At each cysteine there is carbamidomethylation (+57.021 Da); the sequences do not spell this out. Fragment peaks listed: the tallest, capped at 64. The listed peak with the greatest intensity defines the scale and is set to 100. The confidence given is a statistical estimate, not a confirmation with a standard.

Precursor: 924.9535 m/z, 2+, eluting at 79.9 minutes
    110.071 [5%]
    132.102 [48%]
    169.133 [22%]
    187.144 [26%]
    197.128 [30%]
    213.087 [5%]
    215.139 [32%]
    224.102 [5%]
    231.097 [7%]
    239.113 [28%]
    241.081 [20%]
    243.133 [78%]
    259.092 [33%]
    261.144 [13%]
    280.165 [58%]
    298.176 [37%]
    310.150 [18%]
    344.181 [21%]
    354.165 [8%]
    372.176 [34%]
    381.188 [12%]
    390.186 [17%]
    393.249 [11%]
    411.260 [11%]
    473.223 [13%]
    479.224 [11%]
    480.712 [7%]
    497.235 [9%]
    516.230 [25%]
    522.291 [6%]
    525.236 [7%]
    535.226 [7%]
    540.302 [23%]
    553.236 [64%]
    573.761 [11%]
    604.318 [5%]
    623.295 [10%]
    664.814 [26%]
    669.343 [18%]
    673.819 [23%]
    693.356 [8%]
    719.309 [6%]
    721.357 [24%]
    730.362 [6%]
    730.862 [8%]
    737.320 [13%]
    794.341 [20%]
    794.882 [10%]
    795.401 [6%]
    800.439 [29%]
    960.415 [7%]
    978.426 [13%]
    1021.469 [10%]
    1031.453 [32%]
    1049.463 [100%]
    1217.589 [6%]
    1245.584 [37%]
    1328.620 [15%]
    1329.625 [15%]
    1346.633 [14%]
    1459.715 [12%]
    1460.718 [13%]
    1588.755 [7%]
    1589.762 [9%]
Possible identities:
#1 THAAGDPSGPSAPVTIEEL, 99%
Calculated mass: 1847.8901 Da
Mass error: +1.3 ppm
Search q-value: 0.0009
Protein: Alpha-1-B glycoprotein (A1BG, F6VJR6)
Taxon: Equus caballus
Peptide ends: one end was not made by the enzyme
Peak labels: 1049.46 b12 | 243.13 y2-H2O | 553.24 b6 | 280.17 PVT-H2O internal | 132.10 y1 | 298.18 PVT internal | 1245.58 b14 | 372.18 y3-H2O | 259.09 EE internal | 1031.45 b12-H2O | 215.14 TI internal | 197.13 PV internal | 800.44 y7 | 239.11 b2 | 187.14 TI-CO internal | 664.81 b15-H2O^2 | 516.23 b12-H2O^2 | 721.36 b16-H2O^2 | 673.82 b15^2 | 540.30 PVTIE internal | 169.13 PV-CO internal | 344.18 TIE internal | 241.08 EE-H2O internal | 794.34 b9 | 669.34 PVTIEE internal | 310.15 b3 | 390.19 y3 | 1329.63 b15-H2O isotope | 1328.62 b15-H2O | 1346.63 b15 | 473.22 TIEE internal | 261.14 y2 | 1460.72 b16 isotope | 978.43 b11 | 737.32 b8 | 1459.72 b16 | 381.19 b4 | 411.26 PVTI internal | 573.76 b13^2 | 1021.47 a12 | 794.88 b17^2 | 623.30 b14^2 | 497.24 PSGPSA internal | 1589.76 b17 isotope | 730.86 b16^2 isotope | 231.10 EE-CO internal | 525.24 b12^2 | 480.71 b11-H2O^2 | 535.23 b6-H2O | 1588.76 b17 | 960.42 b11-H2O | 730.36 b16^2 | 1217.59 a14 | 719.31 b8-H2O | 110.07 H immonium | 213.09 DP internal | 604.32 y5

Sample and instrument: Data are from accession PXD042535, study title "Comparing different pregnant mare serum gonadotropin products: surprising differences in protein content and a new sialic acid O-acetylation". Sample origin: Equus caballus. Cleaved with trypsin. Data acquired on Q Exactive.